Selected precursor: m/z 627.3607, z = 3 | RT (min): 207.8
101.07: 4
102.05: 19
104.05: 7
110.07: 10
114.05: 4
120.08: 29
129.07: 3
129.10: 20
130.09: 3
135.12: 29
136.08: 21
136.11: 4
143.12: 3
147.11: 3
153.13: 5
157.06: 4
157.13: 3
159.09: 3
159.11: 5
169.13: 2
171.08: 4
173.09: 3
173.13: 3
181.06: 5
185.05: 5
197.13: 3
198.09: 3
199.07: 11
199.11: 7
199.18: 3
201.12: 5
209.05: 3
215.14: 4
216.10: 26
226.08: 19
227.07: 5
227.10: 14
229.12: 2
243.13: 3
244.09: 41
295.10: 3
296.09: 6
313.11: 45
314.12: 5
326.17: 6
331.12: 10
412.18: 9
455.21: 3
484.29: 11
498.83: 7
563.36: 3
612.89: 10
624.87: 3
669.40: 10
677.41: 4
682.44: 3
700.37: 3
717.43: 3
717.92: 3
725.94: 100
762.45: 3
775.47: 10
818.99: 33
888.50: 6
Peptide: NESVPEVEALLARLRAL (prob. 90%)
PTMs: none
Chemical formula: C82H142N24O26
Calculated mass: 1879.0527 Da
Intensity explained: 60%
Cleavages seen: 7 of 16
Protein match: Protein diaphanous homolog 3 (DIAPH3, Q9NSV4)
Residues: 1177-1193
Measured neutral mass: 1879.060 Da
Order not shown by the fragments: N1-E2, A9-L17
Fragment annotation:
immonium E 102.05
internal-VP-CO 169.13
internal-VP 197.13
internal-PE-CO 199.11
internal-EV-CO 201.12
a2 216.10
b2-H2O 226.08
b2-NH3 227.07
internal-PE 227.10
internal-EV 229.12
b2 244.09
b3-H2O 313.11
internal-VPE 326.17
b3 331.12
b4-H2O 412.18
internal-PEVE 455.21
y9^2 498.83
y10^2 563.36
y11^2 612.89
y12^2 677.41
y6-NH3 682.44
y13-NH3^2 717.43
y13^2 725.94
y14^2 775.47
y15^2 818.99

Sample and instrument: Organism(s): Homo sapiens. Peptides were fragmented with HCD.